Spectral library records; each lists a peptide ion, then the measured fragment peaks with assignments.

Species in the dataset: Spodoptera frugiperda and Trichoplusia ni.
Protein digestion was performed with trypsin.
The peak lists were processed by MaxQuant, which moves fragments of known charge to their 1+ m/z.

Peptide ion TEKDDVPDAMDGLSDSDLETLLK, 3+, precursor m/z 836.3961
120.081 57
124.795 37
126.761 36
128.496 39
129.103 67 y1-18
143.982 42
147.113 72 y1
171.827 51
189.701 52
194.148 52
213.087 125 b2-18
274.117 205
284.124 215 int. PDA
292.129 86
344.194 64
373.283 83 y3
405.214 253
446.238 60
458.223 70 int. KDDV
474.332 113 y4
613.047 58
688.312 383 b6
755.891 85
912.429 122
918.510 118 y8
971.434 119 b9
981.440 408
1033.543 336 y9
1120.575 999 y10
1167.522 380
1175.446 71
1266.591 95
1274.501 80
1290.685 79 y12
1405.718 97 y13
1406.686 76
ID confidence: very strong

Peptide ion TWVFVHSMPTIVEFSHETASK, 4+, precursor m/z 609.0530
120.081 93 imm F
129.066 234
129.102 67 y1-18
130.066 38
132.081 166
147.113 81 y1
159.092 80 imm W
171.113 32 int. PT-28
185.165 29
187.087 204
199.108 60 int. PT
219.149 63 int. VF-28
225.099 98 int. HS
234.147 120 y2
237.134 62 int. VH
239.095 189
247.145 158 int. VF
258.159 82
260.140 999 a2
288.135 638 b2
299.062 129
305.184 28 y3
336.668 56 y6^2+
355.070 925
356.138 31 int. HSM
384.204 60 int. FVH
387.202 35 b3
406.231 92 y4
415.037 85
482.914 33
483.274 57 int. VFVH
535.271 102 y5
570.306 87
602.275 34
672.335 226 y6
674.842 76 y12^2+
701.345 161
716.690 154
759.362 440 y7
788.885 30 y14^2+
789.886 37
881.435 200 b15^2+
892.426 29 y16-17^2+
899.439 235
906.434 639 y8
950.473 63 y17^2+
950.963 59
994.523 37
1012.527 212
1017.457 99
1017.467 103 y9-18
1035.473 725 y9
1116.521 29 y10-18
1134.542 624 y10
1240.652 36
1247.622 61 y11
1445.726 651 y13
1663.801 180 y15
1782.851 117 y16-18
1800.863 739 y16
1899.931 140 y17
2046.999 298 y18
2128.058 71 y19-18
2146.068 395 y19
ID confidence: very strong

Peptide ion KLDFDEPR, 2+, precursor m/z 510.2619
120.081 49 imm F
121.835 38
125.236 42
129.095 34
129.102 587
133.500 38
136.076 91
142.024 40
161.881 49
163.192 49
175.119 98 y1
197.164 78
224.174 74 b2-18
242.190 66 b2
255.144 49 y2-17
272.172 792 y2
305.603 54
401.215 102 y3
501.747 107 p-17^2+
502.257 68
663.308 398 y5
674.302 62
720.390 76
748.360 85 b6
778.343 999 y6
779.333 381
891.423 970 y7
1019.518 998 p
ID confidence: very strong

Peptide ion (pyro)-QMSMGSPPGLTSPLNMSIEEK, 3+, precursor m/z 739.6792
120.081 48
121.165 27
128.496 24
129.102 29 y1-18
131.138 30
136.075 52
142.830 30
147.113 67 y1
155.081 55 int. PG
157.097 57
157.779 34
160.522 32
162.847 29
209.045 35
211.144 48 int. PL
240.137 37
252.136 62 int. PPG
258.144 75 y2-18
276.156 74 y2
281.051 50
299.063 182
330.115 255 b3
359.033 54
365.219 62 int. PPGL
367.144 149
383.192 49
385.154 222
387.187 55 y3-18
405.193 42
415.038 47
443.143 47 b4-18
518.175 38 b5
530.771 61 y9^2+
535.287 54
553.304 41
605.312 70 y5
666.327 44
736.368 68
850.396 231 y7
862.090 61
881.487 150
963.483 65 y8
1060.535 391 y9
1062.529 50
1097.609 153
1147.557 52
1249.597 54
1250.638 49
1612.828 999 y15
ID confidence: very strong